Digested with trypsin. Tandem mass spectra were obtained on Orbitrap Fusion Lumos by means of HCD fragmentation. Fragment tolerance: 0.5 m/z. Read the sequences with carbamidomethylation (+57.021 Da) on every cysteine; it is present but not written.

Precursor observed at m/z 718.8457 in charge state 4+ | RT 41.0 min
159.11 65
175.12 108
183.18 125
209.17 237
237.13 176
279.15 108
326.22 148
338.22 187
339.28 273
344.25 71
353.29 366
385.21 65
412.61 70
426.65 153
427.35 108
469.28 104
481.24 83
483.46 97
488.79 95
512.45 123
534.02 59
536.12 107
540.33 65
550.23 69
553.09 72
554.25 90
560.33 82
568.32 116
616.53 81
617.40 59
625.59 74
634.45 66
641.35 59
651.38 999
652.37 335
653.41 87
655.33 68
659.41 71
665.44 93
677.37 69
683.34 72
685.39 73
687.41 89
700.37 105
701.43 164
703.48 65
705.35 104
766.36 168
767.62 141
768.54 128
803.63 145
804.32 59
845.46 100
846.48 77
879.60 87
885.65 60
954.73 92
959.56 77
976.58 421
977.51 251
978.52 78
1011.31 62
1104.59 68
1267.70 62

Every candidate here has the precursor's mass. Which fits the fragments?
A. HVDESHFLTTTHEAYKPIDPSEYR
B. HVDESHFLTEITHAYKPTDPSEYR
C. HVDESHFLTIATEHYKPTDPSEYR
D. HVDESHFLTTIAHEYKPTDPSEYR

A

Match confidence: firm, 99%
Identified fragments:
175.12,y1
338.22,y2
554.25,y4
651.38,y5
326.22,y5++
766.36,y6
976.58,y8
488.79,y8++
1104.59,y9
1267.70,y10
954.73,y16++
1011.31,y17++
237.13,b2
481.24,b4
568.32,b5
705.35,b6
353.29,b6++
426.65,b7++
483.46,b8++
534.02,b9++
703.48,b12++
469.28,b12+++
512.45,b13+++
803.63,b14++
665.44,b17+++
959.56,y8-NH3
550.23,b5-H2O
687.41,b6-H2O
209.17,a2
540.33,a5
677.37,a6
879.60,y7 or y22+++
652.37,y5 isotope
977.51,y8 isotope